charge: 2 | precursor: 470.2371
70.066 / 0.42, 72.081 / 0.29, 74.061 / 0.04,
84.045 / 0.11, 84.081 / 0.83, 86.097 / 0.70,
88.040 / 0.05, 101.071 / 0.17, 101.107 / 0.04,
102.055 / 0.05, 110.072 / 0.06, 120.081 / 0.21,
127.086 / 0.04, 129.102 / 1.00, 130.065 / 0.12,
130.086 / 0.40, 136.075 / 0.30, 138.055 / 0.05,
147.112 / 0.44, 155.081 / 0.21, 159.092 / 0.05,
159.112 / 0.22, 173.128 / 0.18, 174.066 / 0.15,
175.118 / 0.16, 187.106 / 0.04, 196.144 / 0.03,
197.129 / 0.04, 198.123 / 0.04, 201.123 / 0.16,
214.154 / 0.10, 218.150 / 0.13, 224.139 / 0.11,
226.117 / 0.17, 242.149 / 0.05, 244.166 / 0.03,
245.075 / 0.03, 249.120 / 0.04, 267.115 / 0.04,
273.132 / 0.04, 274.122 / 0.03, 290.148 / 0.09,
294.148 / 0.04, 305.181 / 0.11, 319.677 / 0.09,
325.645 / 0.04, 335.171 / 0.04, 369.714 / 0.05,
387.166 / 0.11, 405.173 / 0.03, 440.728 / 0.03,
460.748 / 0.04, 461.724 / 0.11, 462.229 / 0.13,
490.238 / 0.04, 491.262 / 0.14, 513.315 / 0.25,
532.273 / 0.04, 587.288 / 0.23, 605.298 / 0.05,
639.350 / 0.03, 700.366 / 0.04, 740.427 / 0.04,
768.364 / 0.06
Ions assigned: y1 at 147.112, y2 at 218.150, y3 at 305.181, y4 at 491.262, y5 at 605.298, y6 at 768.364, b2 at 335.171, y1-H2O at 129.102, y1-NH3 at 130.086, y2-NH3 at 201.123, y5-H2O at 587.288, y5-H2O²⁺ at 294.148, parent-NH3²⁺ at 461.724, imm. K-NH3 at 84.081, imm. K at 101.107, imm. Y at 136.075, imm. W at 159.092
Sequence: [Carbamyl]-KYNWSAK
Posterior probability: 0.98
Formula: C43H62N12O12
Calculated mass: 938.4610 Da
Backbone bonds with an ion: 6 of 6
Order not fixed by the main ion series: none

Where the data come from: Sample: Homo sapiens. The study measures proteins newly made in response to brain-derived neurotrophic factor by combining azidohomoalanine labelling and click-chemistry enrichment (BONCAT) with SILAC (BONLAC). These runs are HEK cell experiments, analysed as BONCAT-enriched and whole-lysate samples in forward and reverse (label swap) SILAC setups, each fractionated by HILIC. Recorded for this sample: material: cultured cells; fraction: HILIC fraction 11. The protein sample was treated with trypsin for digestion. These are HCD spectra.